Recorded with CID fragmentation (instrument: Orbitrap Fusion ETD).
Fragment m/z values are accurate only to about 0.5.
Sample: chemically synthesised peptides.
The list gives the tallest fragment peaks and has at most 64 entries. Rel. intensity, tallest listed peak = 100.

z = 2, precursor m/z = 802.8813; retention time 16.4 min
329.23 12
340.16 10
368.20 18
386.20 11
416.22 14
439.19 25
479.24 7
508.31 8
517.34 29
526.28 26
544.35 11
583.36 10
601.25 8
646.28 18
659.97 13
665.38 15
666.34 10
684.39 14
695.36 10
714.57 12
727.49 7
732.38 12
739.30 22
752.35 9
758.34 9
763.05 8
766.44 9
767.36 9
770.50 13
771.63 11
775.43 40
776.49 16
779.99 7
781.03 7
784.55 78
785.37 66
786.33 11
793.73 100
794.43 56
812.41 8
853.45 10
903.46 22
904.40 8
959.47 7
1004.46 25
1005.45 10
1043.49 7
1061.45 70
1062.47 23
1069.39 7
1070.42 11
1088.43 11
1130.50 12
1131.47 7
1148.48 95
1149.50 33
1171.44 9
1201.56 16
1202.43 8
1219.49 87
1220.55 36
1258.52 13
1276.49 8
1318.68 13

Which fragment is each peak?
329.23,y(3)
416.22,y(4)
517.34,y(5)
646.28,y(6)
775.43,y(7)
903.46,y(8)
1004.46,y(9)
1061.45,y(10)
1148.48,y(11)
1219.49,y(12)
1318.68,y(13)
659.97,y(13)++
695.36,y(14)++
386.20,b(5)
544.35,b(7)
601.25,b(8)
959.47,b(11)
1088.43,b(12)
1276.49,b(14)
758.34,y(7)-NH3
1043.49,y(10)-H2O
1130.50,y(11)-H2O
1201.56,y(12)-H2O
368.20,b(5)-H2O
439.19,b(6)-H2O
526.28,b(7)-H2O
583.36,b(8)-H2O
684.39,b(9)-H2O
812.41,b(10)-H2O
1070.42,b(12)-H2O
1171.44,b(13)-H2O
1258.52,b(14)-H2O
793.73,p-H2O++
776.49,y(7) iso1
904.40,y(8) iso1
1005.45,y(9) iso1
1062.47,y(10) iso1
1149.50,y(11) iso1
1220.55,y(12) iso1

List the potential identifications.
GTGAVASGTQEETSGPR 99%

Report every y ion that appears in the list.
y3, y4, y5, y6, y7, y8, y9, y10, y11, y12, y13 and y14.

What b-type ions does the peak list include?
b5, b7, b8, b11, b12 and b14.

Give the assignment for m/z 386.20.
The peak at m/z 386.20 is b(5): the first 5 residues (GTGAV), charge 1+.

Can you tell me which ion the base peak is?
The peak at m/z 793.73 is the ion p-H2O++, which here means the whole peptide after loss of water.